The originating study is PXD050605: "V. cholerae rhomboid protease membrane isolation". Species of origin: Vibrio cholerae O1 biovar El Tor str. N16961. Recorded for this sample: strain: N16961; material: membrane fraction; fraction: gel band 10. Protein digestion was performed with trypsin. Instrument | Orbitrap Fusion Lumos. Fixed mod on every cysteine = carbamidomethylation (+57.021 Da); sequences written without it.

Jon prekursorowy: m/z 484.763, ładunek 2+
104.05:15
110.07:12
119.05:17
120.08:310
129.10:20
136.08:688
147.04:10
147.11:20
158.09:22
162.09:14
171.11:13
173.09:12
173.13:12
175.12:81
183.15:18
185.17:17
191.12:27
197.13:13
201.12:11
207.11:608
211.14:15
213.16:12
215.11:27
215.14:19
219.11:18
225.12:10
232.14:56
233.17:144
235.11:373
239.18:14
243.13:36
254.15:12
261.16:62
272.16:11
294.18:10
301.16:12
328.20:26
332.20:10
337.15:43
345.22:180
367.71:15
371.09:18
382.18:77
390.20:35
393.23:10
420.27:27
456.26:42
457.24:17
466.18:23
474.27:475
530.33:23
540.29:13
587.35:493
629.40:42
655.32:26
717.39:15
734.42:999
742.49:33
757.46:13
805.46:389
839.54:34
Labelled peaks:
y6 734.42
Imm-Y 136.08
a2 207.11
y5 587.35
y4 474.27
y7 805.46
b2 235.11
Imm-F 120.08
y3 345.22
int(FL-CO) 233.17
y1 175.12
b3 382.18
int(FL) 261.16
y2 232.14
y4-H2O 456.26
int(LE) 243.13
int(FLE) 390.20
int(AF-CO) 191.12
y2-NH3 215.11
y3-NH3 328.20
y1-NH3 158.09
int(LE-CO) 215.14
int(AF) 219.11
y4-NH3 457.24
y6-NH3 717.39
y6 2+ 367.71
int(LG) 171.11
int(AFL) 332.20
y5 2+ 294.18
int(LE-H2O) 225.12
Top candidate: YAFLELGR (confidence 0.99)
Mods: none | Formula: C46H69N11O12 | Calculated monoisotopic mass: 967.5127 Da | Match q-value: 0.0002 | From protein: Lipoprotein NlpI (VC_0648, Q9KU75) | Position in protein: 276-283 | Protein's organism: Vibrio cholerae | Neutral mass: 967.511 Da | Stretches of unproven order: none